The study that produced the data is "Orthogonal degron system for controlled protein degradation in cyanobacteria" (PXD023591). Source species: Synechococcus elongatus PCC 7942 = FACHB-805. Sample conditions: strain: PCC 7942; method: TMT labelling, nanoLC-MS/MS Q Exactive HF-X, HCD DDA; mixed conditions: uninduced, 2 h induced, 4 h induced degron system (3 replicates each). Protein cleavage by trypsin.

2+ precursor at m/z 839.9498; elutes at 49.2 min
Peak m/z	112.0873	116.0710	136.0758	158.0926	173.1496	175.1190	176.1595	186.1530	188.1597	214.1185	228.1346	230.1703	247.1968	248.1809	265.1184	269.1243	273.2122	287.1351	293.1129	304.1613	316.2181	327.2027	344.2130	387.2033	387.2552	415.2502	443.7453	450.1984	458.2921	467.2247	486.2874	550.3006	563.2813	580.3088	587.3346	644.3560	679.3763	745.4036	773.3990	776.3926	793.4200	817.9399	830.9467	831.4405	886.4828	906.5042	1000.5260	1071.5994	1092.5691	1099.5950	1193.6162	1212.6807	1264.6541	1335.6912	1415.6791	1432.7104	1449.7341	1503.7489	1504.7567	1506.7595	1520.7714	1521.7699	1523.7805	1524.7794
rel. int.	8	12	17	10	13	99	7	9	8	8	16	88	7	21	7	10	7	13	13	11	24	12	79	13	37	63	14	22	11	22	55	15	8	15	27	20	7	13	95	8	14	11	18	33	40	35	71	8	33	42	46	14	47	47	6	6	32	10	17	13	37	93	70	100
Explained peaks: 175.12 is y(1); 304.16 is y(2); 467.22 is y(3); 580.31 is y(4); 679.38 is y(5); 793.42 is y(6); 906.50 is y(7); 1092.57 is y(9); 1193.62 is y(10); 1264.65 is y(11); 1335.69 is y(12); 344.21 is b(1); 415.25 is b(2); 486.29 is b(3); 587.33 is b(4); 644.36 is b(5); 773.40 is b(6); 886.48 is b(7); 1000.53 is b(8); 1099.60 is b(9); 1212.68 is b(10); 158.09 is y(1)-17; 287.14 is y(2)-17; 450.20 is y(3)-17; 563.28 is y(4)-17; 776.39 is y(6)-17; 316.22 is a(1); 387.26 is a(2); 458.29 is a(3); 745.40 is a(6); 1071.60 is a(9); 830.95 is precursor-18^2; 831.44 is precursor-17^2; 214.12 is int. NV; 228.13 is int. IN; 265.12 is int. YE-28; 293.11 is int. YE; 327.20 is int. INV; 112.09 is imm. R-17; 136.08 is imm. Y; 230.17 is intact tag
Shortlist:
* [+229.1629]-NAATGEINVIYER (prob. 0.99)
Mods: a TMT 6/10/11-plex tag on the N-terminus
Error: -2.3 ppm
Backbone bonds with an ion: 12 of 12
Measured neutral mass: 1677.885 Da
Residues the ladder does not order: none